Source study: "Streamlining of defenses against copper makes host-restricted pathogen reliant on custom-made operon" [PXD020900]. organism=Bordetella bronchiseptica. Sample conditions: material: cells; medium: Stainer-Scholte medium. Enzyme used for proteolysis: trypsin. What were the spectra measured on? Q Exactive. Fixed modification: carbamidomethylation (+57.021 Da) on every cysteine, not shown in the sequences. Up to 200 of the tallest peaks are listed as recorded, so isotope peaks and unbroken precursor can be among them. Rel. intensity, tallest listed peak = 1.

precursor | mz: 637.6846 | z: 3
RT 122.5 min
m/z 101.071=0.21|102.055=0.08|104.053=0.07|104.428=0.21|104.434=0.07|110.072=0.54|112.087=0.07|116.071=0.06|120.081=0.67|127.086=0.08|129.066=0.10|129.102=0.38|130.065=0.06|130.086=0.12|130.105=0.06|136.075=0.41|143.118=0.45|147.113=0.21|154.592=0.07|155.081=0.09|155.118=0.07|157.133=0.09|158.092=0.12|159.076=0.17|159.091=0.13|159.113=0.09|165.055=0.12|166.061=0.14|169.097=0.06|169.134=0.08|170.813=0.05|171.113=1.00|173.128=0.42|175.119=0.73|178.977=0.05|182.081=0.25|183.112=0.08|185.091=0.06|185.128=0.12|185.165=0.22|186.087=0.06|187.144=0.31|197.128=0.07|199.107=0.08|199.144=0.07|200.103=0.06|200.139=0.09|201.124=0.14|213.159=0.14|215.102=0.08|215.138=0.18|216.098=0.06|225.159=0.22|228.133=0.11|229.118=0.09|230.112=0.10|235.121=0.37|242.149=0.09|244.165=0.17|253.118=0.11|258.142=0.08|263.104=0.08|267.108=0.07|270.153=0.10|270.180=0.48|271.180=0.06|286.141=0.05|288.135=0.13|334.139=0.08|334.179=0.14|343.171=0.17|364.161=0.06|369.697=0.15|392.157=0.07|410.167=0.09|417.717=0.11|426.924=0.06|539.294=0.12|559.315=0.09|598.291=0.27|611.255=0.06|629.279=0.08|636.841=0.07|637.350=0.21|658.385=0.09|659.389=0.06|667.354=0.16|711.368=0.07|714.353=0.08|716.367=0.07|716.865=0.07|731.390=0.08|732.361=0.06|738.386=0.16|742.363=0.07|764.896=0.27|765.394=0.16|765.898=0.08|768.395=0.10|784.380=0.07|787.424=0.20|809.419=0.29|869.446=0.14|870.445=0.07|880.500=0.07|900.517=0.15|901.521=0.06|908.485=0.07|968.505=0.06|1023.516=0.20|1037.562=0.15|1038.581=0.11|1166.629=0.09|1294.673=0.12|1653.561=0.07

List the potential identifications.
VAVIPHEQHIEVAVVDR (prob. 0.99)

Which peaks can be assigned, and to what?
- 175.12: y1
- 559.32: y5
- 658.39: y6
- 787.42: y7
- 900.52: y8
- 1037.56: y9
- 1294.67: y11
- 716.37: y12++
- 764.90: y13++
- 171.11: b2
- 270.18: b3
- 158.09: y1-NH3
- 143.12: a2
- 364.16: PHE internal
- 629.28: PHEQH internal
- 742.36: PHEQHI internal
- 101.07: imm Q
- 102.06: imm E
- 110.07: imm H
- 112.09: imm R-NH3
- 659.39: y6 M+1
- 716.87: y12++ M+1
- 765.39: y13++ M+1
- 765.90: y13++ M+2
- 901.52: y8 M+1